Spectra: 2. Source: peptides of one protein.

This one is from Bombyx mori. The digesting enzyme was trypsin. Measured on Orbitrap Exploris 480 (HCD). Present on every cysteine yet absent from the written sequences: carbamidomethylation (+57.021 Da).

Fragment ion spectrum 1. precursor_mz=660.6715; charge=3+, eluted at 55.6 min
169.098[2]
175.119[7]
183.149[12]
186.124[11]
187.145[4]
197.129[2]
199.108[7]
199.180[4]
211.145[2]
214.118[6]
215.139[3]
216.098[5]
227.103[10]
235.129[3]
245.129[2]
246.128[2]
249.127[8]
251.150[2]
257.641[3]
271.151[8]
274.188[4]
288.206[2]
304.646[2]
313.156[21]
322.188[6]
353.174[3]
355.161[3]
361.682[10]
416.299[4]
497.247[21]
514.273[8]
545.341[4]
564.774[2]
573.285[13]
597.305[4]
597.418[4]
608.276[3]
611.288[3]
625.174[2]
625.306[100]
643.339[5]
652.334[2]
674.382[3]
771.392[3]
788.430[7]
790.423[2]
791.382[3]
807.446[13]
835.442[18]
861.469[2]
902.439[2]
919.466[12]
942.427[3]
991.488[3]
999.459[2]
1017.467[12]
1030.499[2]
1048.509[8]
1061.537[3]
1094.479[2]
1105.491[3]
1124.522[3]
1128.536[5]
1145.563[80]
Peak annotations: 183.149 int(PL-CO); 199.108 int(PE-CO); 211.145 int(PL); 227.103 int(PE); 249.127 b4²⁺; 271.151 b2; 304.646 b5-NH3²⁺; 313.156 b5²⁺; 355.161 int(PEQ); 361.682 b6²⁺; 416.299 y3; 497.247 b4; 545.341 y4; 564.774 y9-NH3²⁺; 573.285 y9²⁺; 608.276 b5-NH3; 625.306 b5; 674.382 y5; 771.392 y6-NH3; 788.430 y6; 807.446 a7; 835.442 b7; 902.439 y7-NH3; 919.466 y7; 1030.499 y8-H2O; 1048.509 y8; 1061.537 b9; 1128.536 y9-NH3; 1145.563 y9
Hits:
* RNPEQPLPEMNEELRK (prob. 99%)

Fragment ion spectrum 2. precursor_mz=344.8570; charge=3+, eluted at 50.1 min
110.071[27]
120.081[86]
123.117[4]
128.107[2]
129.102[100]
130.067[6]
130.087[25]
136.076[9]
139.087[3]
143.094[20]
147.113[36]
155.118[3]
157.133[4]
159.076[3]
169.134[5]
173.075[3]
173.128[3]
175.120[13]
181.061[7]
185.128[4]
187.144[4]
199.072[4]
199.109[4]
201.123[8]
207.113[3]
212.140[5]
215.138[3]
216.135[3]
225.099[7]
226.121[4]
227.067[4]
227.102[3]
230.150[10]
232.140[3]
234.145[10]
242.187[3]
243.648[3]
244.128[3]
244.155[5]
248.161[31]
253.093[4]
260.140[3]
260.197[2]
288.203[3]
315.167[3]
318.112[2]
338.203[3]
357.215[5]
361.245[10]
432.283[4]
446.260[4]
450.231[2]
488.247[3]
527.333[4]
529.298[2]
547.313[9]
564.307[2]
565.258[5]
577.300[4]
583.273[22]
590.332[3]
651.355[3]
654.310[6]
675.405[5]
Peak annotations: 129.102 y1-H2O; 130.087 y1-NH3; 147.113 y1; 227.067 b2-H2O; 230.150 y2-H2O; 248.161 y2; 315.167 int(KDA); 338.203 y6²⁺; 357.215 int(DLK); 361.245 y3; 432.283 y4; 529.298 y5-H2O; 547.313 y5; 583.273 b5-H2O; 654.310 b6-H2O; 675.405 y6
Hits:
* EDLKDALTK (prob. 99%)

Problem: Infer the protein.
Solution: La protein homolog (A0A8R1WIK7).

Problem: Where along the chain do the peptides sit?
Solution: RNPEQPLPEMNEELRK (107-122), EDLKDALTK (262-270).

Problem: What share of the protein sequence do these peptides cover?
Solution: 25 of 380 residues; coverage 7%.